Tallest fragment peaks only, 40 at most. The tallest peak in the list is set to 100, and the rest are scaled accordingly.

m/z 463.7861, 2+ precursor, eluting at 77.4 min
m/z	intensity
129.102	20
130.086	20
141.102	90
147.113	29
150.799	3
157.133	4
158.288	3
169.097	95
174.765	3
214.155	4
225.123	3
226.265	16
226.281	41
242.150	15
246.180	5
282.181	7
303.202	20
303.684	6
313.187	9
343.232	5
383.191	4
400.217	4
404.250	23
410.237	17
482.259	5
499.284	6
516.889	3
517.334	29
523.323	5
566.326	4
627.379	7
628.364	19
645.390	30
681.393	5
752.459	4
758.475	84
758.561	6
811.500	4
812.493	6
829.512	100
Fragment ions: 829.512 (y8), 169.097 (b2), 141.102 (a2), 758.475 (y7), 645.390 (y6), 517.334 (y5), 147.113 (y1), 404.250 (y4), 130.086 (y1-NH3), 129.102 (y1-H2O), 303.202 (y3), 628.364 (y6-NH3), 410.237 (b4), 242.150 (internal LQ), 313.187 (internal ALQ), 627.379 (y6-H2O), 282.181 (b3), 812.493 (y8-NH3), 523.323 (b5), 681.393 (b7), 246.180 (y2), 400.217 (internal QLTG), 214.155 (internal LQ-CO), 811.500 (y8-H2O)
Candidate sequences:
  PALQLTGVK: 99%
Modified residues: none
Error: -2.2 ppm
Cleavages seen: 8 of 8
Observed mass: 925.558 Da
Residues the ladder does not order: none

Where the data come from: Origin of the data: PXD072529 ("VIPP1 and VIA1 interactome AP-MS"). Organisms in this study: Synechocystis sp. PCC 6803 and Chlamydomonas reinhardtii. Conditions of this sample: extract: co-immunoprecipitation eluate, in-gel trypsin digest. Digestion was done with trypsin. Spectra were acquired by HCD fragmentation.